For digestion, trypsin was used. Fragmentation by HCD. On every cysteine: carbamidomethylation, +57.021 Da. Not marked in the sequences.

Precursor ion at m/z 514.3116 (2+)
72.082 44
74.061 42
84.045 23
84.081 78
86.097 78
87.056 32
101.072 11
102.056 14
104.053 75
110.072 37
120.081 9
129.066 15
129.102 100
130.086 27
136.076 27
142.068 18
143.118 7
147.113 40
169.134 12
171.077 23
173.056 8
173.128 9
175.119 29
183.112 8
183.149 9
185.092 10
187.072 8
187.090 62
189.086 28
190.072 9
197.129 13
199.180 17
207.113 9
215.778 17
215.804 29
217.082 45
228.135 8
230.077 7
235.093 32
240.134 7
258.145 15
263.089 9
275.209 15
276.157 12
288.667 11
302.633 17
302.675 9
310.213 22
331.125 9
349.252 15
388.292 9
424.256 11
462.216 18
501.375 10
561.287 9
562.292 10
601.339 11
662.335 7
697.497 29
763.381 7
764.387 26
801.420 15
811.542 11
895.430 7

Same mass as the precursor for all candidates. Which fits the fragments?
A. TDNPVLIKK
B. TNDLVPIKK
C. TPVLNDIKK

Option A, TDNPVLIKK. The number of matched b and y ions is 9 for A, 6 for B and 3 for C.

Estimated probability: 0.99
Annotation:
mz,ion
147.113,y1
275.209,y2
388.292,y3
501.375,y4
697.497,y6
349.252,y6 2+
811.542,y7
217.082,b2
331.125,b3
129.102,y1-H2O
130.086,y1-NH3
74.061,a1
189.086,a2
310.213,PVL internal
424.256,NPVL internal
72.082,imm V
84.081,imm K-NH3
86.097,imm L/I
87.056,imm N
Probably co-isolated: MMTTVGEEK/2 at m/z 513.24, with b2 263.089, y2 276.157, y4 462.216, y5 561.287, y6 662.335, y7 763.381